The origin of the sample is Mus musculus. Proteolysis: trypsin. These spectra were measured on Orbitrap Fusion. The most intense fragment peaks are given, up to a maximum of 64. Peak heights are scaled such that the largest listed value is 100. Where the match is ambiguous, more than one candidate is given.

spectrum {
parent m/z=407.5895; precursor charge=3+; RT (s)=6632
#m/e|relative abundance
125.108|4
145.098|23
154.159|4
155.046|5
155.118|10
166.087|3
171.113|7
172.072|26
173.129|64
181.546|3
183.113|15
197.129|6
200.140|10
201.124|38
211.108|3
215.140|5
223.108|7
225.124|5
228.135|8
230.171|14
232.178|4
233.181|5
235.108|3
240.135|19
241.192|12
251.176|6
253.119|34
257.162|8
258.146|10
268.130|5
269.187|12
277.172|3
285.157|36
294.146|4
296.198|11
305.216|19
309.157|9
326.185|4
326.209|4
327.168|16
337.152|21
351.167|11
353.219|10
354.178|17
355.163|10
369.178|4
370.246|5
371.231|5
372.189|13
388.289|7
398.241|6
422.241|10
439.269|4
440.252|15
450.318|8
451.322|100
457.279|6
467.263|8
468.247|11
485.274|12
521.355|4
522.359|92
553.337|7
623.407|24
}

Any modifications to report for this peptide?
Yes, a TMTpro tag on K9.

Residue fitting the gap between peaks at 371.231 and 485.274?
Observed 114.043, residue mass 114.043, matched to asparagine (N).

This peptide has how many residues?
The peptide is 9 residues long.

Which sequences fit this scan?
LSIGNITAK[+304.2071] (confidence 0.99)

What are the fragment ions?
451.32 → y1
522.36 → y2
173.13 → a2
201.12 → b2
285.16 → int IGN
172.07 → int GN
623.41 → y3
240.14 → int SIG-18
305.22 → whole tag
183.11 → b2-18
372.19 → int SIGN
485.27 → b5
296.20 → b3-18
468.25 → b5-17
200.14 → int NI-28
353.22 → b4-18
258.15 → int SIG
228.14 → int NI
467.26 → b5-18
171.11 → int IG
197.13 → int IT-18
398.24 → int IGNI
457.28 → a5
371.23 → b4
215.14 → int IT

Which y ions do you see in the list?
y1, y2 and y3.

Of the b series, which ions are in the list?
b2, b4 and b5.